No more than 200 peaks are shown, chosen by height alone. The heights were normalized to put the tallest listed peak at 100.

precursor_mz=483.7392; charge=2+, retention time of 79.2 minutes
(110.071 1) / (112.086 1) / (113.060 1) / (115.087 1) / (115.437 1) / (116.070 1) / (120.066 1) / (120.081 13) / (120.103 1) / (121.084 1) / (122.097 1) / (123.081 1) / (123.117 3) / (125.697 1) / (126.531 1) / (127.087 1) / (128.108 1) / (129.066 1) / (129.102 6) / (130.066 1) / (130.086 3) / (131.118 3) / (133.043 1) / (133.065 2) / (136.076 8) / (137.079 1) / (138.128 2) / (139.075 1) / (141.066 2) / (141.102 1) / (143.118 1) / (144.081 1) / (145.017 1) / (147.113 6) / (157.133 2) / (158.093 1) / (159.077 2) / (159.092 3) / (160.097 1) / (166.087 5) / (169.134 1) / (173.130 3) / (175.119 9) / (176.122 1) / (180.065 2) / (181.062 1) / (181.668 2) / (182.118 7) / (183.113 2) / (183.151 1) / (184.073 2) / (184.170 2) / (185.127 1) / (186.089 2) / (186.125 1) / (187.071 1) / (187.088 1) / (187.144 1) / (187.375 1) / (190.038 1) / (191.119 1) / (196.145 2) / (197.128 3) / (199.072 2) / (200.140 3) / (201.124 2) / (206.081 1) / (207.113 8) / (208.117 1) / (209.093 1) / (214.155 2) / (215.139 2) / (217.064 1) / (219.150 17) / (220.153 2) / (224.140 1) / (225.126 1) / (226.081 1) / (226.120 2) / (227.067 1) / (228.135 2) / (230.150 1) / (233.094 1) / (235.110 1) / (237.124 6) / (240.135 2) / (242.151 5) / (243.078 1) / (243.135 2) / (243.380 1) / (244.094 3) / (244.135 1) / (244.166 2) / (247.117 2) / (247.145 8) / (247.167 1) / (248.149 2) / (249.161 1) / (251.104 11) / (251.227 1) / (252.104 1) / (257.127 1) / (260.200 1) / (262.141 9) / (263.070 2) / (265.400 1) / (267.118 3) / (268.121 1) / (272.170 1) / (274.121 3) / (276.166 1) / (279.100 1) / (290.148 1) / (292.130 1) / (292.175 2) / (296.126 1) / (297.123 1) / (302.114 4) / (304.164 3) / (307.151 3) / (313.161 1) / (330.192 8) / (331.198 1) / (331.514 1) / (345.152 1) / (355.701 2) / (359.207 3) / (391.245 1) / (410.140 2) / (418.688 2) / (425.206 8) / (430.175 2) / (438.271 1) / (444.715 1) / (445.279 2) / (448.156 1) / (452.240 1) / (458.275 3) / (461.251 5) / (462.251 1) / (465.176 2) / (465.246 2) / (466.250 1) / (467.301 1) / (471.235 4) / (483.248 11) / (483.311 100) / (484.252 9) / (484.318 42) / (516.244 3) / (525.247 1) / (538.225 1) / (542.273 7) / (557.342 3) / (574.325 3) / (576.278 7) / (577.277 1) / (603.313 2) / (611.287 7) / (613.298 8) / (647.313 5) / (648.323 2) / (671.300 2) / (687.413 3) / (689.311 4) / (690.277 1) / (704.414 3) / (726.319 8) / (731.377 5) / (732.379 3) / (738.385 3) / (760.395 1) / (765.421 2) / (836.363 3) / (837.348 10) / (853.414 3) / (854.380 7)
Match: M[+15.9949]DFVVPSR (0.90)
Mods: oxidation on M1 | Chemical formula: C42H67N11O13S | Precursor mass error: -0.2 ppm | Share of listed intensity explained: 7% | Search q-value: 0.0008 | From protein: Large ribosomal subunit assembly factor BipA (typA, O06563) | Measured neutral mass: 965.464 Da
Peak assignments:
  120.081 immonium F
  175.119 y1
  359.207 y3
  704.414 y6
  458.275 y4
  557.342 y5
  263.070 b2
  410.140 b3
  199.072 b2-CH4SO
  158.093 y1-NH3
  112.086 immonium R-NH3
  176.122 y1 isotope
  121.084 immonium F isotope

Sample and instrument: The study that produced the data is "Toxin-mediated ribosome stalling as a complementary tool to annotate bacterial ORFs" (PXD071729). The specimen is from Mycobacterium tuberculosis H37Rv. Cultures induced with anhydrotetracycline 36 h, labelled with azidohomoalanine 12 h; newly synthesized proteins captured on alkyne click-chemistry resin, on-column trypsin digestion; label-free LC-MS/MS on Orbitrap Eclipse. Cleaved with trypsin. Instrument: Orbitrap Eclipse.